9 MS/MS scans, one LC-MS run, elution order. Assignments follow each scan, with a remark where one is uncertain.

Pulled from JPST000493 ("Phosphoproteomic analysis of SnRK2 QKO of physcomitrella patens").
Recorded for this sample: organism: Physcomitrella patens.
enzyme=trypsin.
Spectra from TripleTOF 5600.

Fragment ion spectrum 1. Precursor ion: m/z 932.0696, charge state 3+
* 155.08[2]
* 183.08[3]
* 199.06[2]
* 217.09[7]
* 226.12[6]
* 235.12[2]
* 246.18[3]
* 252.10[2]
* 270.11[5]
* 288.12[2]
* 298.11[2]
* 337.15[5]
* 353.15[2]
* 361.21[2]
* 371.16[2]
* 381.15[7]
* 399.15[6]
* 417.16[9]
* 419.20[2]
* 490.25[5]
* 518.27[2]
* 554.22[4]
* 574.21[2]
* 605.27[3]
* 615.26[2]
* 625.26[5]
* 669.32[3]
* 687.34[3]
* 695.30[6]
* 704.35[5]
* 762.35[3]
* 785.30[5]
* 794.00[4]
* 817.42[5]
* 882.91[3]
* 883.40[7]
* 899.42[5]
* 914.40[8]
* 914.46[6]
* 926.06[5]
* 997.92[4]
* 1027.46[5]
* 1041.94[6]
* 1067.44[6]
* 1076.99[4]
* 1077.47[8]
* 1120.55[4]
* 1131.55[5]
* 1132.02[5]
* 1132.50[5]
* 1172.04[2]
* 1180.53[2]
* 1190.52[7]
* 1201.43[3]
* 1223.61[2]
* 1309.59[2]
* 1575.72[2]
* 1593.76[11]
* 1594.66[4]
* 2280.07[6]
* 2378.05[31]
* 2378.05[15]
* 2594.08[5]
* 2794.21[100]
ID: EASEPQASS(ph)PHPSTSTSTDLVDEDVK
Est. probability: 0.80
Close rivals: another sequence or form [0.20]
Observed mass: 2793.187 Da
Peaks accounted for:
* 155.08[2] = none
* 183.08[3] = b(2)-H2O
* 199.06[2] = none
* 217.09[7] = none
* 226.12[6] = none
* 235.12[2] = none
* 246.18[3] = y(2)
* 252.10[2] = none
* 270.11[5] = b(3)-H2O
* 288.12[2] = b(3)
* 298.11[2] = none
* 337.15[5] = none
* 353.15[2] = none
* 361.21[2] = y(3)
* 371.16[2] = none
* 381.15[7] = none
* 399.15[6] = b(4)-H2O
* 417.16[9] = b(4)
* 419.20[2] = none
* 490.25[5] = y(4)
* 518.27[2] = none
* 554.22[4] = none
* 574.21[2] = none
* 605.27[3] = y(5)
* 615.26[2] = none
* 625.26[5] = b(6)-NH3
* 669.32[3] = none
* 687.34[3] = none
* 695.30[6] = b(7)-H2O
* 704.35[5] = y(6)
* 762.35[3] = none
* 785.30[5] = none
* 794.00[4] = none
* 817.42[5] = y(7)
* 882.91[3] = none
* 883.40[7] = none
* 899.42[5] = prec-H3PO4 3+
* 914.40[8] = none
* 914.46[6] = y(8)-H2O
* 926.06[5] = prec-H2O 3+
* 997.92[4] = y(18) 2+
* 1027.46[5] = none
* 1041.94[6] = none
* 1067.44[6] = none
* 1076.99[4] = none
* 1077.47[8] = none
* 1120.55[4] = y(10)
* 1131.55[5] = none
* 1132.02[5] = none
* 1132.50[5] = y(21)-NH3 2+
* 1172.04[2] = none
* 1180.53[2] = y(22)-H2O 2+
* 1190.52[7] = none
* 1201.43[3] = b(11)
* 1223.61[2] = none
* 1309.59[2] = none
* 1575.72[2] = y(15)-H2O
* 1593.76[11] = y(15)
* 1594.66[4] = none
* 2280.07[6] = y(22)-H3PO4
* 2378.05[31] = y(22)
* 2378.05[15] = none
* 2594.08[5] = y(24)
* 2794.21[100] = prec

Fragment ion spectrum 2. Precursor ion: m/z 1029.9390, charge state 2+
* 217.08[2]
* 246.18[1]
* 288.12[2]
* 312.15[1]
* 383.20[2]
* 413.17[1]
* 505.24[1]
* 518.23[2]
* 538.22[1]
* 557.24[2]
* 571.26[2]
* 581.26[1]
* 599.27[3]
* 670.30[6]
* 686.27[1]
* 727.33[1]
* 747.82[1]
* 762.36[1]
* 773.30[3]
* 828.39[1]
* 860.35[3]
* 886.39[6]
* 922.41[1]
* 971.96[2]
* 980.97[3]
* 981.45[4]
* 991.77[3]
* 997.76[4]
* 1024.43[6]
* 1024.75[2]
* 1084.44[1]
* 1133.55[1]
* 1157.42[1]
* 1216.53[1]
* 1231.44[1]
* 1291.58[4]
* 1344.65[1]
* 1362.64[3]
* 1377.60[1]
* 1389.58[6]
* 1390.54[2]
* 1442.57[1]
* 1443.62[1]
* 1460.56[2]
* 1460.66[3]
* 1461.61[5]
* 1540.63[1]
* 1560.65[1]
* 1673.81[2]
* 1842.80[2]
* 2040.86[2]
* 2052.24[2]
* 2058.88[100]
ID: SEAPDVAGTEELSSESGS(ph)VK
Est. probability: 0.55
Close rivals: SEAPDVAGTEELSSES(ph)GSVK [0.45]
Observed mass: 2057.863 Da
Peaks accounted for under the best match:
* 217.08[2] = b(2)
* 246.18[1] = y(2)
* 288.12[2] = b(3)
* 312.15[1] = none
* 383.20[2] = none
* 413.17[1] = int(EAPD)
* 505.24[1] = none
* 518.23[2] = none
* 538.22[1] = none
* 557.24[2] = y(5)
* 571.26[2] = none
* 581.26[1] = b(6)-H2O
* 599.27[3] = b(6)
* 670.30[6] = b(7)
* 686.27[1] = y(6)
* 727.33[1] = b(8)
* 747.82[1] = none
* 762.36[1] = y(8)-H3PO4
* 773.30[3] = y(7)
* 828.39[1] = b(9)
* 860.35[3] = y(8)
* 886.39[6] = y(17) 2+
* 922.41[1] = none
* 971.96[2] = none
* 980.97[3] = prec-H3PO4 2+
* 981.45[4] = none
* 991.77[3] = none
* 997.76[4] = none
* 1024.43[6] = none
* 1024.75[2] = none
* 1084.44[1] = y(10)-H2O
* 1133.55[1] = y(11)-H3PO4
* 1157.42[1] = none
* 1216.53[1] = none
* 1231.44[1] = none
* 1291.58[4] = y(13)-H3PO4
* 1344.65[1] = none
* 1362.64[3] = y(14)-H3PO4
* 1377.60[1] = none
* 1389.58[6] = y(13)
* 1390.54[2] = none
* 1442.57[1] = none
* 1443.62[1] = none
* 1460.56[2] = none
* 1460.66[3] = none
* 1461.61[5] = none
* 1540.63[1] = none
* 1560.65[1] = none
* 1673.81[2] = y(17)-H3PO4
* 1842.80[2] = y(18)
* 2040.86[2] = none
* 2052.24[2] = none
* 2058.88[100] = prec

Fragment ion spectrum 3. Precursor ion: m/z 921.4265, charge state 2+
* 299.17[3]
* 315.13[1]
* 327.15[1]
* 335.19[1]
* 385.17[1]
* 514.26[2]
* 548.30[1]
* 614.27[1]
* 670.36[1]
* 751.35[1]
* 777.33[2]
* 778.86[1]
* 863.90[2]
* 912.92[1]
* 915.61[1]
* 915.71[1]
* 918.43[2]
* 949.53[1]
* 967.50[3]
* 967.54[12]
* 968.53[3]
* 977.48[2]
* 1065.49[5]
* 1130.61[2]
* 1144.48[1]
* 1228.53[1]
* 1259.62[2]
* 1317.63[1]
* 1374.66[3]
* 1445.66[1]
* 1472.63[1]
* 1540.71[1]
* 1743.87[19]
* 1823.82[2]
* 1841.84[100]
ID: GLQADEYPSLRPSGS(ph)GK
Est. probability: 0.50
Close rivals: GLQADEYPSLRPS(ph)GSGK [0.45]
Observed mass: 1840.838 Da
Peaks accounted for under the best match:
* 299.17[3] = b(3)
* 315.13[1] = none
* 327.15[1] = none
* 335.19[1] = none
* 385.17[1] = none
* 514.26[2] = y(6)-H3PO4
* 548.30[1] = none
* 614.27[1] = b(6)
* 670.36[1] = y(7)-H3PO4
* 751.35[1] = none
* 777.33[2] = b(7)
* 778.86[1] = none
* 863.90[2] = none
* 912.92[1] = none
* 915.61[1] = none
* 915.71[1] = none
* 918.43[2] = none
* 949.53[1] = none
* 967.50[3] = none
* 967.54[12] = none
* 968.53[3] = none
* 977.48[2] = none
* 1065.49[5] = y(10)
* 1130.61[2] = none
* 1144.48[1] = none
* 1228.53[1] = none
* 1259.62[2] = y(12)-H3PO4
* 1317.63[1] = none
* 1374.66[3] = y(13)-H3PO4
* 1445.66[1] = none
* 1472.63[1] = y(13)
* 1540.71[1] = b(15)-H3PO4
* 1743.87[19] = none
* 1823.82[2] = none
* 1841.84[100] = none

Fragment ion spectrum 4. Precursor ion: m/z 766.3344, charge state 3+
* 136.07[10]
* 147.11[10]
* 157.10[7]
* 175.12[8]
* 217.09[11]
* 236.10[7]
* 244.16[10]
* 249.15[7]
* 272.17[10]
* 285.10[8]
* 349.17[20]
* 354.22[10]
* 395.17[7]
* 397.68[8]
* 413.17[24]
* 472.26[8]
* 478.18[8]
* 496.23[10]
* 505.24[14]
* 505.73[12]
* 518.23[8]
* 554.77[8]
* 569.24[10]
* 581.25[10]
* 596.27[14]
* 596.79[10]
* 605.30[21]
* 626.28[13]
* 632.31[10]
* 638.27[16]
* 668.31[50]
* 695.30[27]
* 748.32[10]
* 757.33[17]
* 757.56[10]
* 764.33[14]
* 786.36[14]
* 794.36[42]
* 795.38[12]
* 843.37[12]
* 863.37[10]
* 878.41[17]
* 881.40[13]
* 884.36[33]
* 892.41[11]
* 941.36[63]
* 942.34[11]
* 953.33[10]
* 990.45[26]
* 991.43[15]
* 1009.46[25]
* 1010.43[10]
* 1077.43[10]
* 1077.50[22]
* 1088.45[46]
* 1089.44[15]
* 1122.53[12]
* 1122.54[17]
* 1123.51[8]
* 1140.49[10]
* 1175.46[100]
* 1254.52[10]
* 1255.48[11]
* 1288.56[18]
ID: M(ox)HQPAGGVSQISFGGEESAS(ph)PK
Est. probability: 0.85
Close rivals: M(ox)HQPAGGVSQISFGGEES(ph)ASPK [0.15]
Formula: C93H146N27O37PS; Precursor error: -0.8 ppm; Observed mass: 2295.981 Da
Peaks accounted for under the best match:
* 136.07[10] = none
* 147.11[10] = y(1)
* 157.10[7] = y(3)-H3PO4 2+
* 175.12[8] = none
* 217.09[11] = none
* 236.10[7] = none
* 244.16[10] = y(2)
* 249.15[7] = none
* 272.17[10] = none
* 285.10[8] = b(2)
* 349.17[20] = none
* 354.22[10] = none
* 395.17[7] = none
* 397.68[8] = b(8) 2+
* 413.17[24] = b(3)
* 472.26[8] = none
* 478.18[8] = none
* 496.23[10] = b(10)-H2O 2+
* 505.24[14] = b(10) 2+
* 505.73[12] = none
* 518.23[8] = none
* 554.77[8] = none
* 569.24[10] = y(5)
* 581.25[10] = b(5)
* 596.27[14] = b(12)-H2O 2+
* 596.79[10] = none
* 605.30[21] = none
* 626.28[13] = none
* 632.31[10] = none
* 638.27[16] = b(6)
* 668.31[50] = none
* 695.30[27] = b(7)
* 748.32[10] = none
* 757.33[17] = none
* 757.56[10] = none
* 764.33[14] = none
* 786.36[14] = y(8)-H3PO4
* 794.36[42] = b(8)
* 795.38[12] = none
* 843.37[12] = y(9)-H3PO4
* 863.37[10] = b(9)-H2O
* 878.41[17] = none
* 881.40[13] = b(9)
* 884.36[33] = y(8)
* 892.41[11] = none
* 941.36[63] = y(9)
* 942.34[11] = none
* 953.33[10] = none
* 990.45[26] = y(10)-H3PO4
* 991.43[15] = b(10)-H2O
* 1009.46[25] = b(10)
* 1010.43[10] = none
* 1077.43[10] = none
* 1077.50[22] = y(11)-H3PO4
* 1088.45[46] = y(10)
* 1089.44[15] = none
* 1122.53[12] = none
* 1122.54[17] = b(11)
* 1123.51[8] = none
* 1140.49[10] = none
* 1175.46[100] = y(11)
* 1254.52[10] = none
* 1255.48[11] = none
* 1288.56[18] = y(12)

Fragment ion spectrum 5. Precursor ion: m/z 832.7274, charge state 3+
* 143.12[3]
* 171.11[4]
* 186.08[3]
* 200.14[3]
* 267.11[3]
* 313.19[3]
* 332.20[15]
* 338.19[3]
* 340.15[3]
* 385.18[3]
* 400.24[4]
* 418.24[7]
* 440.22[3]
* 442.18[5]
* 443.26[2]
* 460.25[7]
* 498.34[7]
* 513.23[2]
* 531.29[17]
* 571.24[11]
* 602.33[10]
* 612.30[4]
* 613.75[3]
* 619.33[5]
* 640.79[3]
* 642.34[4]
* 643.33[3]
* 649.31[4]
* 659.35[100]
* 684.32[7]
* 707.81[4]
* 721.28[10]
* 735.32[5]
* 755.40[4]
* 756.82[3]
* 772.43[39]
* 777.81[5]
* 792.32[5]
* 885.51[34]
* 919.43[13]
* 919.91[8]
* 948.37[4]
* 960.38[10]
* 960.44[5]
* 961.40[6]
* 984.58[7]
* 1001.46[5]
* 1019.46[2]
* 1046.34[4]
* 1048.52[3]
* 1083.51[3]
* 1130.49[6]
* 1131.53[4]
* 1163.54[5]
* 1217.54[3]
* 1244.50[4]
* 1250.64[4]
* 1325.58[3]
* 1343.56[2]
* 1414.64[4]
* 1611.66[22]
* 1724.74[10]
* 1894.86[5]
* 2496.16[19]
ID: AVPTNEELM(ox)ESS(ph)QVLLGAAQGQK
Est. probability: 0.85
Close rivals: AVPTNEELM(ox)ES(ph)SQVLLGAAQGQK [0.10]
Formula: C101H171N28O41PS; Precursor error: -0.4 ppm; Observed mass: 2495.160 Da
Peaks accounted for under the best match:
* 143.12[3] = a(2)
* 171.11[4] = b(2)
* 186.08[3] = none
* 200.14[3] = none
* 267.11[3] = none
* 313.19[3] = int(LGAA)
* 332.20[15] = y(3)
* 338.19[3] = none
* 340.15[3] = none
* 385.18[3] = none
* 400.24[4] = none
* 418.24[7] = none
* 440.22[3] = none
* 442.18[5] = none
* 443.26[2] = y(9) 2+
* 460.25[7] = y(4)
* 498.34[7] = none
* 513.23[2] = none
* 531.29[17] = y(5)
* 571.24[11] = int(PTNEE)
* 602.33[10] = y(6)
* 612.30[4] = b(6)
* 613.75[3] = none
* 619.33[5] = none
* 640.79[3] = none
* 642.34[4] = none
* 643.33[3] = none
* 649.31[4] = none
* 659.35[100] = y(7)
* 684.32[7] = int(PTNEEL)
* 707.81[4] = none
* 721.28[10] = none
* 735.32[5] = none
* 755.40[4] = y(8)-NH3
* 756.82[3] = none
* 772.43[39] = y(8)
* 777.81[5] = none
* 792.32[5] = none
* 885.51[34] = y(9)
* 919.43[13] = none
* 919.91[8] = none
* 948.37[4] = none
* 960.38[10] = none
* 960.44[5] = none
* 961.40[6] = none
* 984.58[7] = y(10)
* 1001.46[5] = b(9)
* 1019.46[2] = none
* 1046.34[4] = none
* 1048.52[3] = none
* 1083.51[3] = none
* 1130.49[6] = b(10)
* 1131.53[4] = y(21)-CH4SO 2+
* 1163.54[5] = y(21) 2+
* 1217.54[3] = b(11)
* 1244.50[4] = none
* 1250.64[4] = none
* 1325.58[3] = none
* 1343.56[2] = none
* 1414.64[4] = b(13)-H3PO4
* 1611.66[22] = b(14)
* 1724.74[10] = b(15)
* 1894.86[5] = b(17)
* 2496.16[19] = prec

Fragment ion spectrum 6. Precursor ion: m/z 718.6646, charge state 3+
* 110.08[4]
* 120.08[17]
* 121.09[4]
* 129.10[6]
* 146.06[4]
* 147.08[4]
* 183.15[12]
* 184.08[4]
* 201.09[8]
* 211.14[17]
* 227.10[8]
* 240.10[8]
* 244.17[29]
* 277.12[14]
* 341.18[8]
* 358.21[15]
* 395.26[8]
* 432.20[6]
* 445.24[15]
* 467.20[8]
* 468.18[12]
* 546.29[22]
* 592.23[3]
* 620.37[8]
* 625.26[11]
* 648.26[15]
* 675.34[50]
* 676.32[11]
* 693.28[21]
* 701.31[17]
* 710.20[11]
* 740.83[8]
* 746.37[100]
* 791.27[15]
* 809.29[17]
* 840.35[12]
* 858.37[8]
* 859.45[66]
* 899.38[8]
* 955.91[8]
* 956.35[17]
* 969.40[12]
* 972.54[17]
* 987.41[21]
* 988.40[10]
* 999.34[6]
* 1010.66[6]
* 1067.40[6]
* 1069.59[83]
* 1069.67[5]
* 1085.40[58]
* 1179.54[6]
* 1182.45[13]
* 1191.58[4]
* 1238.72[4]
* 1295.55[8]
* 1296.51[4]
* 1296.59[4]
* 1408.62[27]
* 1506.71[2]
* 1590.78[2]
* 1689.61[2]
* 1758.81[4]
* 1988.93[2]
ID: S(ph)SSSHGSVFEPLLAETSNPK
Est. probability: 0.30
Close rivals: SSSS(ph)HGSVFEPLLAETSNPK [0.20]; SS(ph)SSHGSVFEPLLAETSNPK [0.20]; SSS(ph)SHGSVFEPLLAETSNPK [0.20]
Observed mass: 2152.972 Da
Peaks accounted for under the best match:
* 110.08[4] = none
* 120.08[17] = F immonium
* 121.09[4] = none
* 129.10[6] = y(1)-H2O
* 146.06[4] = none
* 147.08[4] = none
* 183.15[12] = int(PL-CO)
* 184.08[4] = none
* 201.09[8] = int(AE)
* 211.14[17] = int(PL)
* 227.10[8] = int(EP)
* 240.10[8] = none
* 244.17[29] = y(2)
* 277.12[14] = int(FE)
* 341.18[8] = y(3)-NH3
* 358.21[15] = y(3)
* 395.26[8] = none
* 432.20[6] = none
* 445.24[15] = y(4)
* 467.20[8] = none
* 468.18[12] = b(5)-H3PO4
* 546.29[22] = y(5)
* 592.23[3] = none
* 620.37[8] = none
* 625.26[11] = none
* 648.26[15] = b(12) 2+
* 675.34[50] = y(6)
* 676.32[11] = none
* 693.28[21] = none
* 701.31[17] = none
* 710.20[11] = b(7)
* 740.83[8] = none
* 746.37[100] = y(7)
* 791.27[15] = b(8)-H2O
* 809.29[17] = b(8)
* 840.35[12] = none
* 858.37[8] = b(9)-H3PO4
* 859.45[66] = y(8)
* 899.38[8] = none
* 955.91[8] = b(18) 2+
* 956.35[17] = b(9)
* 969.40[12] = none
* 972.54[17] = y(9)
* 987.41[21] = b(10)-H3PO4
* 988.40[10] = none
* 999.34[6] = none
* 1010.66[6] = none
* 1067.40[6] = b(10)-H2O
* 1069.59[83] = y(10)
* 1069.67[5] = none
* 1085.40[58] = b(10)
* 1179.54[6] = none
* 1182.45[13] = b(11)
* 1191.58[4] = none
* 1238.72[4] = none
* 1295.55[8] = b(12)
* 1296.51[4] = none
* 1296.59[4] = none
* 1408.62[27] = b(13)
* 1506.71[2] = none
* 1590.78[2] = none
* 1689.61[2] = none
* 1758.81[4] = none
* 1988.93[2] = none

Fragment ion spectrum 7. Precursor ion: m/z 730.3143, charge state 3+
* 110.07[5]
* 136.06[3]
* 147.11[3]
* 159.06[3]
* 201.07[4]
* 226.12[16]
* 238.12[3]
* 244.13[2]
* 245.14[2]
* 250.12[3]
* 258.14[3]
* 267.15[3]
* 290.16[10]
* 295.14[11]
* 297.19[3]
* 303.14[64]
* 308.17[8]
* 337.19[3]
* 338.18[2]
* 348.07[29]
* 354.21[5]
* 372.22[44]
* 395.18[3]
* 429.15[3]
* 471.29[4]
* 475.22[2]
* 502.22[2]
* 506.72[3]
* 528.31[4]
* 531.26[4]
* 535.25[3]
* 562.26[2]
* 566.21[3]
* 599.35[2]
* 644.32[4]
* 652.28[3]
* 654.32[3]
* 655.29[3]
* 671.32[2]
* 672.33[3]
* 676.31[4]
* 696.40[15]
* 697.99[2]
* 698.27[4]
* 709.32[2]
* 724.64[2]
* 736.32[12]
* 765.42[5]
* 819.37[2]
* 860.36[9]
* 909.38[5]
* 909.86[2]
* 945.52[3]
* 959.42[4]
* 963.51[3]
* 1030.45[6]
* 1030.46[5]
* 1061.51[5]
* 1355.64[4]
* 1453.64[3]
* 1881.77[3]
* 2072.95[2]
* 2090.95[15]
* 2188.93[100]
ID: GLHSGM(ox)HPGS(ph)APTS(ph)PAGVPQK
Est. probability: 0.95
Close rivals: GLHSGM(ox)HPGS(ph)APT(ph)SPAGVPQK [0.05]
Formula: C86H139N27O34P2S; Precursor error: +1.7 ppm; Observed mass: 2187.921 Da
Peaks accounted for under the best match:
* 110.07[5] = H immonium
* 136.06[3] = none
* 147.11[3] = y(1)
* 159.06[3] = none
* 201.07[4] = none
* 226.12[16] = int(PAG)
* 238.12[3] = none
* 244.13[2] = none
* 245.14[2] = none
* 250.12[3] = none
* 258.14[3] = y(2)-NH3
* 267.15[3] = none
* 290.16[10] = b(3)-H2O
* 295.14[11] = none
* 297.19[3] = none
* 303.14[64] = none
* 308.17[8] = b(3)
* 337.19[3] = none
* 338.18[2] = int(LHS)
* 348.07[29] = none
* 354.21[5] = y(3)-H2O
* 372.22[44] = y(3)
* 395.18[3] = none
* 429.15[3] = none
* 471.29[4] = y(4)
* 475.22[2] = none
* 502.22[2] = none
* 506.72[3] = none
* 528.31[4] = y(5)
* 531.26[4] = y(10) 2+
* 535.25[3] = none
* 562.26[2] = none
* 566.21[3] = none
* 599.35[2] = y(6)
* 644.32[4] = none
* 652.28[3] = none
* 654.32[3] = none
* 655.29[3] = none
* 671.32[2] = none
* 672.33[3] = b(7)-CH4SO
* 676.31[4] = none
* 696.40[15] = y(7)
* 697.99[2] = none
* 698.27[4] = b(14)-H3PO4 2+
* 709.32[2] = none
* 724.64[2] = prec-NH3 3+
* 736.32[12] = b(7)
* 765.42[5] = y(8)-H3PO4
* 819.37[2] = none
* 860.36[9] = b(18)-H3PO4 2+
* 909.38[5] = none
* 909.86[2] = none
* 945.52[3] = none
* 959.42[4] = b(10)-H3PO4
* 963.51[3] = y(10)-H3PO4
* 1030.45[6] = b(11)-H3PO4
* 1030.46[5] = none
* 1061.51[5] = y(10)
* 1355.64[4] = y(14)-H3PO4
* 1453.64[3] = y(14)
* 1881.77[3] = y(18)
* 2072.95[2] = none
* 2090.95[15] = none
* 2188.93[100] = prec

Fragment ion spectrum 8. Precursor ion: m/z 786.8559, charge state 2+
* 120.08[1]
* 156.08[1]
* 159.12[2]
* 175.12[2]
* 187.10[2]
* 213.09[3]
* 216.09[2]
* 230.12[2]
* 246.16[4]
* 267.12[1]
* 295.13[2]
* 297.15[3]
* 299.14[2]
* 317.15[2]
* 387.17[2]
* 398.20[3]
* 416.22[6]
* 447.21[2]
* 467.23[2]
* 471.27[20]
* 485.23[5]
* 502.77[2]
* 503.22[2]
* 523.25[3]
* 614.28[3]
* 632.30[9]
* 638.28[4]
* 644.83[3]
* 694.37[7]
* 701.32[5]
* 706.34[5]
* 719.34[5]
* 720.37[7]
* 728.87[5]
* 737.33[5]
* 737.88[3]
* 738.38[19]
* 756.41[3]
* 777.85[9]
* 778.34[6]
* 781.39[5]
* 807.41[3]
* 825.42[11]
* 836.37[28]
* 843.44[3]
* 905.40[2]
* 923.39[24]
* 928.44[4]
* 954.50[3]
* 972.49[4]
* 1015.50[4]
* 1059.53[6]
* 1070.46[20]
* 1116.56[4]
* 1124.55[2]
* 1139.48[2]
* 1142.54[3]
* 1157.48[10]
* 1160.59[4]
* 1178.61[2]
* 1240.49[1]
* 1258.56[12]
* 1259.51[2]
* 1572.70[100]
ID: VSQTSFSPTS(ph)PQAR
Est. probability: 0.90
Close rivals: VSQTSFSPT(ph)SPQAR [0.10]
Formula: C63H102N19O26P; Precursor error: -0.5 ppm; Observed mass: 1571.697 Da
Peaks accounted for under the best match:
* 120.08[1] = F immonium
* 156.08[1] = none
* 159.12[2] = none
* 175.12[2] = y(1)
* 187.10[2] = b(2)
* 213.09[3] = none
* 216.09[2] = none
* 230.12[2] = none
* 246.16[4] = y(2)
* 267.12[1] = none
* 295.13[2] = none
* 297.15[3] = b(3)-H2O
* 299.14[2] = none
* 317.15[2] = none
* 387.17[2] = none
* 398.20[3] = b(4)-H2O
* 416.22[6] = b(4)
* 447.21[2] = none
* 467.23[2] = none
* 471.27[20] = y(4)
* 485.23[5] = b(5)-H2O
* 502.77[2] = none
* 503.22[2] = none
* 523.25[3] = none
* 614.28[3] = none
* 632.30[9] = b(6)-H2O
* 638.28[4] = y(5)
* 644.83[3] = none
* 694.37[7] = none
* 701.32[5] = none
* 706.34[5] = none
* 719.34[5] = b(7)-H2O
* 720.37[7] = none
* 728.87[5] = none
* 737.33[5] = b(7)
* 737.88[3] = prec-H3PO4 2+
* 738.38[19] = y(7)-H3PO4
* 756.41[3] = none
* 777.85[9] = prec-H2O 2+
* 778.34[6] = prec-NH3 2+
* 781.39[5] = none
* 807.41[3] = none
* 825.42[11] = y(8)-H3PO4
* 836.37[28] = y(7)
* 843.44[3] = none
* 905.40[2] = y(8)-H2O
* 923.39[24] = y(8)
* 928.44[4] = none
* 954.50[3] = none
* 972.49[4] = y(9)-H3PO4
* 1015.50[4] = none
* 1059.53[6] = y(10)-H3PO4
* 1070.46[20] = y(9)
* 1116.56[4] = none
* 1124.55[2] = none
* 1139.48[2] = y(10)-H2O
* 1142.54[3] = none
* 1157.48[10] = y(10)
* 1160.59[4] = none
* 1178.61[2] = none
* 1240.49[1] = none
* 1258.56[12] = y(11)
* 1259.51[2] = none
* 1572.70[100] = prec

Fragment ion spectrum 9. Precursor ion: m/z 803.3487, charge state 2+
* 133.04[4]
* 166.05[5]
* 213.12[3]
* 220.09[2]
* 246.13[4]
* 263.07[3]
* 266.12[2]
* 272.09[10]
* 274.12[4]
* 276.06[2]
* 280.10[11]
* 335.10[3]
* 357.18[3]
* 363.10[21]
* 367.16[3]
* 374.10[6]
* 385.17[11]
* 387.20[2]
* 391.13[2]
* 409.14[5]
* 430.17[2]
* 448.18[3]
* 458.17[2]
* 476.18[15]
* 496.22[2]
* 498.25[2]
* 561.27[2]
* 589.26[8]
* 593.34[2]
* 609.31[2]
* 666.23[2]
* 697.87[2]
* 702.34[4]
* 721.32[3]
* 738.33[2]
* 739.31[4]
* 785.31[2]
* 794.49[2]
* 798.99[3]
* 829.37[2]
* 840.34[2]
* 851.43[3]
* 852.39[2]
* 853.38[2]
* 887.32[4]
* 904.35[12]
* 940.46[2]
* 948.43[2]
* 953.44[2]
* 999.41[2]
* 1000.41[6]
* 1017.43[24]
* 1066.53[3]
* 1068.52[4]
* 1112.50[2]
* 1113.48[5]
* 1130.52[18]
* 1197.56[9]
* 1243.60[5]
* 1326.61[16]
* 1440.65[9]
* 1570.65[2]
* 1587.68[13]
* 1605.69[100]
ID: no reliable match
Observed mass: 1604.683 Da